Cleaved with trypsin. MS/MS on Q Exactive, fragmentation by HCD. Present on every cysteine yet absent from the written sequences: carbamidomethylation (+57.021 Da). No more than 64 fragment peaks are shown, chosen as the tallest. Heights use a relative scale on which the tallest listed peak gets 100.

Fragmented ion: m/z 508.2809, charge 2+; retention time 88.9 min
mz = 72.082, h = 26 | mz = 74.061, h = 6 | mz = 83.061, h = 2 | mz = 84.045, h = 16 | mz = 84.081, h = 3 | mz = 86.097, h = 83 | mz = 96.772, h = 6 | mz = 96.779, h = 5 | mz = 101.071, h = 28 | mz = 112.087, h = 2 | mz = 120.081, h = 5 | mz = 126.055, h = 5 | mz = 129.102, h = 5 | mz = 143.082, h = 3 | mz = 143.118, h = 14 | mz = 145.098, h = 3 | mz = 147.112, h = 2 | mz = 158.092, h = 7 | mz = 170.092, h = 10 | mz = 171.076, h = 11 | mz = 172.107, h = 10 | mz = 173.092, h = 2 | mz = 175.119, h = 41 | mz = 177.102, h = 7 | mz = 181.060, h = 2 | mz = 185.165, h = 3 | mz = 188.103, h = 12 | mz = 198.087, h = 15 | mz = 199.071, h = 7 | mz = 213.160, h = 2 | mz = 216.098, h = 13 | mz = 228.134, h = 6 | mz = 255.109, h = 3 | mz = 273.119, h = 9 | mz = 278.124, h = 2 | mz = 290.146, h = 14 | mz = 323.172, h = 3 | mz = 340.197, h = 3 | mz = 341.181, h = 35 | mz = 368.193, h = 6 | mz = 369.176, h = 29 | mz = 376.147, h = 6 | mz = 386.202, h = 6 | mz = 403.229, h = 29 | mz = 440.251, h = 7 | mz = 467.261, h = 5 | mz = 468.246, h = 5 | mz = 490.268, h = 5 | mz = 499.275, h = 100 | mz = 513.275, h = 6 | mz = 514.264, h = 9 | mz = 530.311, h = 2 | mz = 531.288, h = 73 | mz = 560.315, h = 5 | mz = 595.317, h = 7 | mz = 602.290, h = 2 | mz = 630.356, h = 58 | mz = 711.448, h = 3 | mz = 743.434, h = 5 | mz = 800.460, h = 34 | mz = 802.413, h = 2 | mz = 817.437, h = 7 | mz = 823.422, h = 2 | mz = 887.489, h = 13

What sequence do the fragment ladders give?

Precursor m/z 508.2809, charge 2+, neutral mass 1014.547 Da.

Take water plus a proton (19.018) as the start and read the y series from the C-terminus:
y1 175.119: +156.101 = R
y2 290.146: +115.027 = D
y3 403.229: +113.083 = L/I
y4 531.288: +128.059 = Q
y5 630.356: +99.068 = V
y6 743.434: +113.078 = L/I
y7 800.460: +57.026 = G
y8 887.489: +87.029 = S
Beyond the last y ion, up to the whole peptide (MH+): 128.07 = Q

Take a proton (1.007) as the start and read the b series from the N-terminus:
b2 216.098: +215.091 = possibly N + T, or Q + S
b3 273.119: +57.021 = G
b4 386.202: +113.083 = L/I

It matches QSGLVQIDR, which is 1014.546 Da by calculation. Note that the steps do not separate L from I.

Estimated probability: 0.99
Annotated peaks: 72.082 imm(V) | 84.045 imm(Q-NH3) | 86.097 imm(L/I) | 101.071 a1 | 112.087 imm(R-NH3) | 158.092 y1-NH3 | 175.119 y1 | 185.165 int(LV-CO) | 188.103 a2 | 198.087 b2-H2O | 199.071 b2-NH3 | 213.160 int(LV) | 216.098 b2 | 228.134 int(VQ) | 255.109 b3-H2O | 273.119 b3 | 290.146 y2 | 368.193 b4-H2O | 369.176 b4-NH3 | 386.202 b4 | 403.229 y3 | 467.261 b5-H2O | 468.246 b5-NH3 | 499.275 prec-H2O 2+ | 513.275 y4-H2O | 514.264 y4-NH3 | 531.288 y4 | 595.317 b6-H2O | 630.356 y5 | 743.434 y6 | 800.460 y7 | 823.422 b8-H2O | 887.489 y8